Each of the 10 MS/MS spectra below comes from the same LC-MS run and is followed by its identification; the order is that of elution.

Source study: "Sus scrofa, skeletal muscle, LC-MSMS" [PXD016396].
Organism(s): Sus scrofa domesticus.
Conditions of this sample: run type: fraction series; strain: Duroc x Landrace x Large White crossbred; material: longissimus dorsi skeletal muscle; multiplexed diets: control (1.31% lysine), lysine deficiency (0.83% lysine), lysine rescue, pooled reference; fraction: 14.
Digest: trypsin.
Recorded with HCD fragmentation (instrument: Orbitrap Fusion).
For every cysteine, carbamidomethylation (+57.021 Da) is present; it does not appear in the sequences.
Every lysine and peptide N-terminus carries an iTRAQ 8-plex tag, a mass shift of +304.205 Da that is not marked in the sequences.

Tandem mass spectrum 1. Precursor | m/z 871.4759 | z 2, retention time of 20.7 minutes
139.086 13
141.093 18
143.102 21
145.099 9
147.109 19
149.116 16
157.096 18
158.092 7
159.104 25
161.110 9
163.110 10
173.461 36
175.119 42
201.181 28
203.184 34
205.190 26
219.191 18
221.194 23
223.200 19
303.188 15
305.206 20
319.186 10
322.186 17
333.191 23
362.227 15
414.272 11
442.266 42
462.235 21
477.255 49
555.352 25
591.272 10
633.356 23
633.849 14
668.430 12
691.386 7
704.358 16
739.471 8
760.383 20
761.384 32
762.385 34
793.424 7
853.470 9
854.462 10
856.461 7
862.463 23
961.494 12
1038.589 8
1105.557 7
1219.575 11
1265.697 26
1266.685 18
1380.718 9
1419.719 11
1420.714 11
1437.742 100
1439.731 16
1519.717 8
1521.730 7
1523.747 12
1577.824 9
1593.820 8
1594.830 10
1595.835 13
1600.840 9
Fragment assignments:
ion	m/z
y(1)	175.119
y(3)	333.191
y(4)	462.235
y(5)	591.272
y(6)	704.358
y(8)	1265.697
y(8)²⁺	633.356
y(9)	1380.718
b(1)	362.227
b(2)	477.255
b(4)	1038.589
y(1)-NH3	158.092
prec-H2O²⁺	862.463
Ranked matches:
* GDKEIEESAR | very strong

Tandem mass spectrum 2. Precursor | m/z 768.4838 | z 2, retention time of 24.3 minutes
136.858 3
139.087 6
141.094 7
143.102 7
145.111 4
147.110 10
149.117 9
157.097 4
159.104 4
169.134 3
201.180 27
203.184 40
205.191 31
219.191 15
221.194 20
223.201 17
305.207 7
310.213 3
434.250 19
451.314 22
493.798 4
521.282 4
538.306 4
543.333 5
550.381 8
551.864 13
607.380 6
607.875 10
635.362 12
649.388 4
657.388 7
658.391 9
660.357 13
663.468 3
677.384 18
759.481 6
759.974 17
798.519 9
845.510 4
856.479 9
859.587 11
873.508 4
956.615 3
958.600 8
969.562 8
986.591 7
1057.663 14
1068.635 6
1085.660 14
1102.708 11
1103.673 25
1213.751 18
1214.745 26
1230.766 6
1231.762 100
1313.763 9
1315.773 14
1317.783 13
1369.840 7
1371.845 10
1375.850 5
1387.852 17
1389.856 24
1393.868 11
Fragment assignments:
ion	m/z
y(1)	451.314
y(2)	550.381
y(3)	663.468
y(5)	859.587
y(7)	1102.708
y(7)²⁺	551.864
b(1)	434.250
b(2)	521.282
b(3)	677.384
b(5)	873.508
b(6)	986.591
b(6)²⁺	493.798
b(7)	1085.660
b(7)²⁺	543.333
b(3)-NH3	660.357
b(5)-NH3	856.479
b(6)-NH3	969.562
b(7)-NH3	1068.635
a(3)	649.388
a(5)	845.510
a(6)	958.600
a(7)	1057.663
prec-H2O²⁺	759.481
prec-NH3²⁺	759.974
PVI internal	310.213
Ranked matches:
* ESRPVIVK | very strong

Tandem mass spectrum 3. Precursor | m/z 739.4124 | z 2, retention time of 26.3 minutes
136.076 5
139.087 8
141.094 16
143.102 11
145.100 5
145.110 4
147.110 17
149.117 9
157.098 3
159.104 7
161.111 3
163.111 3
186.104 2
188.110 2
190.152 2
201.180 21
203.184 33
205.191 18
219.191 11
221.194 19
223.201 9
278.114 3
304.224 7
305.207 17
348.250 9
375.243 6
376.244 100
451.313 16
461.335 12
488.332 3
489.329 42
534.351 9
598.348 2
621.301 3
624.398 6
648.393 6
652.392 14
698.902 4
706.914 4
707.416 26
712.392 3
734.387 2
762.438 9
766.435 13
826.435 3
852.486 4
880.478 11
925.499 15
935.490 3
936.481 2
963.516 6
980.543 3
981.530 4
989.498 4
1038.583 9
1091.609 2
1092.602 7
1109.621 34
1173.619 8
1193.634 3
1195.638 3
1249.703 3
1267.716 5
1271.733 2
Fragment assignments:
ion	m/z
y(1)	451.313
y(2)	598.348
y(3)	712.392
y(4)	826.435
y(5)	989.498
b(1)	376.244
b(2)	489.329
b(3)	652.392
b(4)	766.435
b(5)	880.478
y(2)-CH4SO	534.351
y(3)-CH4SO	648.393
y(4)-CH4SO	762.438
y(5)-CH4SO	925.499
y(6)-CH4SO	1038.583
b(6)-CH4SO	963.516
a(1)	348.250
a(2)	461.335
a(3)	624.398
a(5)	852.486
prec-CH4SO²⁺	707.416
immonium Y	136.076
Ranked matches:
* AIYNNM(ox)K | very strong

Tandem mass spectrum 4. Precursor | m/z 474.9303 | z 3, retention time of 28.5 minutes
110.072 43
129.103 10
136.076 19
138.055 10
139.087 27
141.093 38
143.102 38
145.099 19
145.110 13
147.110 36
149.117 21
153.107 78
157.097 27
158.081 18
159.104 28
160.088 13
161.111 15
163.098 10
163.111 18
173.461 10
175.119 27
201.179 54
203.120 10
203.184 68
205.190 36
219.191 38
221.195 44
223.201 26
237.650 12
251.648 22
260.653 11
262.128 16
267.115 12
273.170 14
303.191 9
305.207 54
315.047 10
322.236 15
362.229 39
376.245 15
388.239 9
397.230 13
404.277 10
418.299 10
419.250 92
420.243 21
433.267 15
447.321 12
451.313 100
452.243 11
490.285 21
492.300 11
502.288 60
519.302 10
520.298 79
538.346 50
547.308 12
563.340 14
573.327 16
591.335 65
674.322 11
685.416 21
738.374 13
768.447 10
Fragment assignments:
ion	m/z
y(1)	451.313
y(2)	538.346
y(3)	685.416
y(5)²⁺	452.243
b(1)	419.250
b(2)	520.298
b(3)	591.335
b(4)	738.374
y(4)-CH4SO	768.447
y(5)-CH4SO²⁺	420.243
b(2)-H2O	502.288
b(3)-H2O	573.327
a(2)	492.300
a(3)	563.340
whole tag	305.207
Ranked matches:
* NTAM(ox)FSK | very strong

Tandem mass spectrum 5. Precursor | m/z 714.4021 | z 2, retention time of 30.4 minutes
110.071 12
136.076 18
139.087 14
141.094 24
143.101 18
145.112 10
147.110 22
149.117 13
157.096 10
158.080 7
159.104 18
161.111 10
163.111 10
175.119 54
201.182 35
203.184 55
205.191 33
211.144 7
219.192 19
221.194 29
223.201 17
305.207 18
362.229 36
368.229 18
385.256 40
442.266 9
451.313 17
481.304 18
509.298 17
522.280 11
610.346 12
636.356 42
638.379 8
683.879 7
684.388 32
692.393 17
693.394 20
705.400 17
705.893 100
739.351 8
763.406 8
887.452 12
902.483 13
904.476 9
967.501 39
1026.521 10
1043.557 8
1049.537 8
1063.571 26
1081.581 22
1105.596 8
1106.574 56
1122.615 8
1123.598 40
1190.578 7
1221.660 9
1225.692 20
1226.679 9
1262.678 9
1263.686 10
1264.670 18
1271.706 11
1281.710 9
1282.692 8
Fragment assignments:
ion	m/z
y(1)	175.119
y(3)	385.256
b(1)	362.229
b(2)	509.298
b(3)	610.346
b(5)	887.452
b(6)	1043.557
b(6)²⁺	522.280
y(3)-NH3	368.229
y(5)-NH3	638.379
y(7)-NH3	902.483
y(8)-NH3	1049.537
b(6)-NH3	1026.521
b(7)-H2O	1122.615
b(7)-NH3	1123.598
a(2)	481.304
prec-H2O²⁺	705.400
prec-NH3²⁺	705.893
immonium Y	136.076
Ranked matches:
* GFTYNRPLR | very strong

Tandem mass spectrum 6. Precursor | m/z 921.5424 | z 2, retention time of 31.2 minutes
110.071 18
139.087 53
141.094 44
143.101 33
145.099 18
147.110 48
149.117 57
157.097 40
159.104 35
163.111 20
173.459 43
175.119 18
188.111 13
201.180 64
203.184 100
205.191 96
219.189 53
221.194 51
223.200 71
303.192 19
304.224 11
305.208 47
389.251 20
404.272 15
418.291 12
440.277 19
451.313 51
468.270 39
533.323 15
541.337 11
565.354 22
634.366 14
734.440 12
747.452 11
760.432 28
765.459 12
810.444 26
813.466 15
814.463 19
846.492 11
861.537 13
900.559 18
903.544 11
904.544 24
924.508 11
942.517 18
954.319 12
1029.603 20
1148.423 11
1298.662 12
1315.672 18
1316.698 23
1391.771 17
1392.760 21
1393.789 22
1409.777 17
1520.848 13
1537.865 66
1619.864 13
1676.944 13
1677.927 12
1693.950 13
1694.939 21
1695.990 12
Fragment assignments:
ion	m/z
y(1)	451.313
y(2)	565.354
y(4)	813.466
y(5)	942.517
b(1)	468.270
b(2)	900.559
b(3)	1029.603
b(6)	1391.771
y(5)-H2O	924.508
a(1)	440.277
whole tag	305.208
Ranked matches:
* YKETFNK | strong

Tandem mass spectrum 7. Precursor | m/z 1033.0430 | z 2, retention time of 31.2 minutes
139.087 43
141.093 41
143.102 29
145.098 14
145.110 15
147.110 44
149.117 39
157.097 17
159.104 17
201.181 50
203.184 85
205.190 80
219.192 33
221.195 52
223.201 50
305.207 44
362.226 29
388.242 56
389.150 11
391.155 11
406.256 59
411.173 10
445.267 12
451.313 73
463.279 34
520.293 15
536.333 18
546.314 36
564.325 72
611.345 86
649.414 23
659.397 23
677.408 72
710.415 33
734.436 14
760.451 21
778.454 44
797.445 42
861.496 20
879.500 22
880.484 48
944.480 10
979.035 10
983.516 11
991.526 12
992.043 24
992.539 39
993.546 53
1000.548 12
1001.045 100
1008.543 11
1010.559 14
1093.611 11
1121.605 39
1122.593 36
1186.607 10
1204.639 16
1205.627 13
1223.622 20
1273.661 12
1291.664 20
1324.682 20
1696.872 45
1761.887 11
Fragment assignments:
ion	m/z
y(1)	451.313
y(2)	611.345
y(3)	710.415
y(4)	797.445
y(5)	944.480
b(1)	406.256
b(2)	463.279
b(3)	564.325
b(4)	677.408
b(5)	778.454
b(6)	879.500
b(7)	993.546
b(8)	1121.605
y(5)-CH4SO	880.484
y(6)-CH4SO	1008.543
y(8)-CH4SO	1223.622
y(9)-CH4SO	1324.682
b(2)-H2O	445.267
b(3)-H2O	546.314
b(4)-H2O	659.397
b(5)-H2O	760.451
b(6)-H2O	861.496
b(9)-CH4SO	1204.639
b(10)-CH4SO	1291.664
a(3)	536.333
a(4)	649.414
a(8)	1093.611
prec-CH4SO²⁺	1001.045
Ranked matches:
* TGTLTTNQM(ox)SVCK | very strong

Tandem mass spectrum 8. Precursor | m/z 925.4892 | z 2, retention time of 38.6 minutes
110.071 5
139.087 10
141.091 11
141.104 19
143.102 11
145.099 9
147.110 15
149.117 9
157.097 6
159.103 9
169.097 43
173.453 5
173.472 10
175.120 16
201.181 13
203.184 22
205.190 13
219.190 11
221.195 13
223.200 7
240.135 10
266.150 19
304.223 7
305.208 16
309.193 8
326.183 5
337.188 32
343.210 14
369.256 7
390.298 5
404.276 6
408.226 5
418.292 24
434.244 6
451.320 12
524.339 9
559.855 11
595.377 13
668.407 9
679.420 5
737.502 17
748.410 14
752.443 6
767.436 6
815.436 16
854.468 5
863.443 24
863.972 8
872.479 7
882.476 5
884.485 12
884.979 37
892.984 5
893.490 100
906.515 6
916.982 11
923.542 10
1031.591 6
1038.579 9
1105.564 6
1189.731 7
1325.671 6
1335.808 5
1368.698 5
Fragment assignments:
ion	m/z
y(1)	175.120
y(3)	343.210
b(1)	418.292
b(4)	748.410
b(5)	863.443
b(7)	1105.564
y(3)-NH3	326.183
y(8)-CH4SO	923.542
a(1)	390.298
prec-CH4SO²⁺	893.490
prec-NH3²⁺	916.982
Ranked matches:
* LSQDDLEM(ox)VRPAR | strong

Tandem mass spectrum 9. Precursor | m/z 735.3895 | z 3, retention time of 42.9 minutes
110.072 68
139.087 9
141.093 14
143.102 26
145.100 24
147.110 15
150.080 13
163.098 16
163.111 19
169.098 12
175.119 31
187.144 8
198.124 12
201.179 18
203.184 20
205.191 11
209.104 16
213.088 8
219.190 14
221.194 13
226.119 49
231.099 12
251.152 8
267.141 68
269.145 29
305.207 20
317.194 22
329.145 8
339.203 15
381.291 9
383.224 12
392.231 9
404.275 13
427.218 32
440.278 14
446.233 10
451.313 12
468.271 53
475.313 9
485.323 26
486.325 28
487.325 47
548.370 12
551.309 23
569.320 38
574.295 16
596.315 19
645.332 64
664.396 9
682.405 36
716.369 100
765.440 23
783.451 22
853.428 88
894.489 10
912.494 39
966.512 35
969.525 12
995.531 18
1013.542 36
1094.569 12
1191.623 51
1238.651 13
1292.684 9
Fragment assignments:
ion	m/z
y(1)	175.119
y(3)	317.194
y(4)	446.233
y(5)	574.295
y(6)	645.332
y(7)	716.369
y(8)	853.428
y(8)²⁺	427.218
y(9)	966.512
y(10)	1094.569
y(11)	1191.623
y(11)²⁺	596.315
y(12)	1292.684
b(1)	468.271
b(2)	569.320
b(3)	682.405
b(4)	783.451
b(5)	912.494
b(6)	1013.542
b(8)	1238.651
b(2)-H2O	551.309
b(3)-H2O	664.396
b(4)-H2O	765.440
b(5)-H2O	894.489
b(6)-H2O	995.531
a(1)	440.278
PQ-CO internal	198.124
HA internal	209.104
TE-H2O internal	213.088
PQ internal	226.119
TE internal	231.099
LH internal	251.152
AQE internal	329.145
PQL internal	339.203
immonium H	110.072
Ranked matches:
* YTLTETPQLHAAQEAAR | very strong

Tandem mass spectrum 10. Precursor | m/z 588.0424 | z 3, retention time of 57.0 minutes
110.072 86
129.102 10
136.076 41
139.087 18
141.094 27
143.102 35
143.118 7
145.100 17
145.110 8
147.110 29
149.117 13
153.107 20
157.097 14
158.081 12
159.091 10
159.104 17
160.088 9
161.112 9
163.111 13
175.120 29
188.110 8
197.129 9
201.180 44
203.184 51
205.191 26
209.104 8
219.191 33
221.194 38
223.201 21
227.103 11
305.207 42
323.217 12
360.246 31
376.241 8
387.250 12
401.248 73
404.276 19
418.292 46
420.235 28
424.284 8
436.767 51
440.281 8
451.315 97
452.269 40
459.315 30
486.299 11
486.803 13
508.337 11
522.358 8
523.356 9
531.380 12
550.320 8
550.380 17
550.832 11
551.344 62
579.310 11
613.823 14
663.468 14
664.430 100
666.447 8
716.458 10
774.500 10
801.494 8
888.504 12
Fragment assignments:
ion	m/z
y(1)	451.315
y(2)	550.380
y(3)	663.468
b(2)	551.344
b(3)	664.430
b(4)	801.494
b(4)²⁺	401.248
b(5)²⁺	436.767
b(6)²⁺	486.299
y(4)-NH3	774.500
a(1)	424.284
a(2)	523.356
VQLV internal	440.281
immonium H	110.072
b(6)²⁺+i	486.803
Ranked matches:
* FVLHAVQLVK | very strong